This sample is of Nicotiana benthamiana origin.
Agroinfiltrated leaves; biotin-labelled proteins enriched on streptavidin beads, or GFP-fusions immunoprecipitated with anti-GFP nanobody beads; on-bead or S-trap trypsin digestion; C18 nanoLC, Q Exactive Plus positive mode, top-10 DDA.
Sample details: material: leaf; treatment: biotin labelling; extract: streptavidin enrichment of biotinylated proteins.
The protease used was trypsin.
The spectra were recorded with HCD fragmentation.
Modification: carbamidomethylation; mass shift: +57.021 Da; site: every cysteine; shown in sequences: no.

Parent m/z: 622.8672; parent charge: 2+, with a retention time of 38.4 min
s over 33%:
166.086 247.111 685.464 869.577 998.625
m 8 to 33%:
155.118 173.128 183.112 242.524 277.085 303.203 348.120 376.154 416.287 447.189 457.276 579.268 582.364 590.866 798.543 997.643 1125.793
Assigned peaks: 183.112 -> b2-CH4SO, 247.111 -> b2, 277.085 -> int M(+15.99)Q(+0.98), 303.203 -> y3, 348.120 -> int M(+15.99)Q(+0.98)A, 376.154 -> b3, 416.287 -> y4, 447.189 -> b4, 590.866 -> prec-CH4SO++, 685.464 -> y7, 798.543 -> y8, 869.577 -> y9, 998.625 -> y10
Best match: VM(+15.99)Q(+0.98)ALGVLLGVK (very strong)
Mods: oxidation on M2 and deamidation on Q3; Formula: C56H101N13O16S; Bonds covered: 6 of 11; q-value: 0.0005; Protein: Hsp70-Hsp90 organizing protein 2 (LOC107823196, A0A1S4CVM1); Observed mass: 1243.720 Da; Residues the ladder does not order: V1-M2, G6-L8, G10-K12